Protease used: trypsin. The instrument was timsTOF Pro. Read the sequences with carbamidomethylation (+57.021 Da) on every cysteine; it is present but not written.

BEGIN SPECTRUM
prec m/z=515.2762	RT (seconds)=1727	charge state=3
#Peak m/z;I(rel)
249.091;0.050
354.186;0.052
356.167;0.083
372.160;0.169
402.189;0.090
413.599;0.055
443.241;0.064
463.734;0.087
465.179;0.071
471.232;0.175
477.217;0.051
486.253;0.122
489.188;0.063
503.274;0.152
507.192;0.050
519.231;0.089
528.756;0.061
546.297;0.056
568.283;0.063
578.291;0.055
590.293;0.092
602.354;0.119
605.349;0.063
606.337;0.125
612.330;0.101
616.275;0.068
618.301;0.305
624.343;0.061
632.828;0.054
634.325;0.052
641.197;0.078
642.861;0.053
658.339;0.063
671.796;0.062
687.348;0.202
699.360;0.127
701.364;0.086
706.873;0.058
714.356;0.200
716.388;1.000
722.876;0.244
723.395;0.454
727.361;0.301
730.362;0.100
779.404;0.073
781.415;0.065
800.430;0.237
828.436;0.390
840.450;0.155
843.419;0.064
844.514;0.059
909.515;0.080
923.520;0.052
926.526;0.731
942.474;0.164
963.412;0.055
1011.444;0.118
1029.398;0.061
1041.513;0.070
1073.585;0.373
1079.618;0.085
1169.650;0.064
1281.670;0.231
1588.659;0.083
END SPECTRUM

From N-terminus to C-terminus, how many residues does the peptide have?
The peptide is 13 residues long.

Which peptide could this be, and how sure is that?
1. VYAHFPINVNIEK (99%)

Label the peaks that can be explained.
AHF internal at 356.167; b4 at 471.232; y4-NH3 at 486.253; y4 at 503.274; YAHF internal at 519.231; b10^2 at 578.291; y5 at 602.354; b5 at 618.301; y11-NH3^2 at 632.828; b12^2 at 699.360; y12-NH3^2 at 714.356; y6 at 716.388; y12^2 at 722.876; b7 at 828.436; y8-NH3 at 909.515; y8 at 926.526; b8 at 942.474; y9 at 1073.585; y11 at 1281.670

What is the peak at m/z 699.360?
The ion b12^2 accounts for m/z 699.360: the first 12 residues (VYAHFPINVNIE), charge 2+.

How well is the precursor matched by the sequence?
-8.2 ppm, based on a calculated m/z of 515.2804.

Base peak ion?
Peak at m/z 716.388, assigned y6: the last 6 residues (NVNIEK), charge 1+.